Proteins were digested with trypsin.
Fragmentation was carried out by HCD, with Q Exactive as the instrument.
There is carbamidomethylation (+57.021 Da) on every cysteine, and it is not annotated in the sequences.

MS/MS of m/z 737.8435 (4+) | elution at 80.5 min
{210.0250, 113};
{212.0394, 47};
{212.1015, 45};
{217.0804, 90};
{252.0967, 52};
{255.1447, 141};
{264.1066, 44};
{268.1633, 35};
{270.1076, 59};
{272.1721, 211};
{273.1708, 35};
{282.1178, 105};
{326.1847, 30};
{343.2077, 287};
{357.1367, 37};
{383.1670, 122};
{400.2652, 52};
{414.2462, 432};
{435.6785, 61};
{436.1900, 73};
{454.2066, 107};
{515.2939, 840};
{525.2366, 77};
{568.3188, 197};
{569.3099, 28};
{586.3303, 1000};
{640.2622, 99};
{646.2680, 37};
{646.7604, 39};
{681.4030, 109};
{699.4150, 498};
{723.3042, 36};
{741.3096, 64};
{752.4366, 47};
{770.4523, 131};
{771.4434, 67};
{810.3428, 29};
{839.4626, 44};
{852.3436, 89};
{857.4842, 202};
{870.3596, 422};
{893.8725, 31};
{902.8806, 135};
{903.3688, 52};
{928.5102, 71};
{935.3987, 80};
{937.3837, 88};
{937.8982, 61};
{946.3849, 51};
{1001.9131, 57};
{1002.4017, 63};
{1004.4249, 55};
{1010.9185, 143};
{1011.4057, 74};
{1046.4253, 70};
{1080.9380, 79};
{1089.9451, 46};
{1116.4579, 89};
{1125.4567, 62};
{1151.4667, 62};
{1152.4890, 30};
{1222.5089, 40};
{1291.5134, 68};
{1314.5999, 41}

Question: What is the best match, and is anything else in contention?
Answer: SGHTAADTEPPLHSCGGESEASALATAAPR - 99%

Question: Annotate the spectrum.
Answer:
ion	m/z
int. DT	217.08
y2-NH3	255.14
b3-H2O	264.11
y2	272.17
b3	282.12
y3-NH3	326.18
y3	343.21
b4	383.17
y4	414.25
b9(2+)	435.68
b5-H2O	436.19
b5	454.21
y5	515.29
b6	525.24
y6-H2O	568.32
y6-NH3	569.31
y6	586.33
b7	640.26
y7-H2O	681.40
y7	699.42
b8-H2O	723.30
b8	741.31
y8-H2O	752.44
y8	770.45
y9-H2O	839.46
b9-H2O	852.34
y9	857.48
b9	870.36
b18-H2O(2+)	893.87
b18(2+)	902.88
y10	928.51
b19-H2O(2+)	937.38
b19(2+)	946.38
b20-H2O(2+)	1001.91
b20(2+)	1010.92
b21(2+)	1046.43
b22-H2O(2+)	1080.94
b22(2+)	1089.95
b23-H2O(2+)	1116.46
b23(2+)	1125.46
b13	1314.60

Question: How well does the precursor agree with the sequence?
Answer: +2.8 ppm, based on a calculated m/z of 737.8414.

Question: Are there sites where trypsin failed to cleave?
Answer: No site was missed.

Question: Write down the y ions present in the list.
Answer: y2, y3, y4, y5, y6, y7, y8, y9 and y10.